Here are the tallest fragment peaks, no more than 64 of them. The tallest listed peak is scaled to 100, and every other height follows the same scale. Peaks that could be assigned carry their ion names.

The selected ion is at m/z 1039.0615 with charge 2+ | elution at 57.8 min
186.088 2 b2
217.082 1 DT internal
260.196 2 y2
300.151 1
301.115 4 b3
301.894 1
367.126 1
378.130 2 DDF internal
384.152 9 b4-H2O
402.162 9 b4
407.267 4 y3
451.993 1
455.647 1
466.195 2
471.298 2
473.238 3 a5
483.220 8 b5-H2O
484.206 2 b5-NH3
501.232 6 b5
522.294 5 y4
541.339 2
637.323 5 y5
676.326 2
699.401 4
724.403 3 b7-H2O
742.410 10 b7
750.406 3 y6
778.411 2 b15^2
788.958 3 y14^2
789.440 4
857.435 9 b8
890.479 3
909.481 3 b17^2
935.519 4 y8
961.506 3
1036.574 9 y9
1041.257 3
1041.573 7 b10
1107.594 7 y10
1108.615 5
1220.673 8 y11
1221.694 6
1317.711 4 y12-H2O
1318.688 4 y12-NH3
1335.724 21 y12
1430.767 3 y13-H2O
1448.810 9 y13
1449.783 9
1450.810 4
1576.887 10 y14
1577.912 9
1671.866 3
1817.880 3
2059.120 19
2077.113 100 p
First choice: ANDTVKIDLATGKIDDFIK
Confidence: 99%
Other possibilities: none in contention
PTMs: none
Error: -0.9 ppm
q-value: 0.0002
Observed mass: 2076.108 Da
Residues whose order the peaks leave open: A1-N2, G12-K13, I18-K19

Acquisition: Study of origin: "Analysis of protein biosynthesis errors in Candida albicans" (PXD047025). The sample material stems from Candida albicans. Recorded for this sample: strain: T0; genotype: wild type; material: cells; medium: YPD; time: exponential phase (OD 1.0-1.5). Proteins were proteolysed with trypsin. MS/MS acquired on Q Exactive.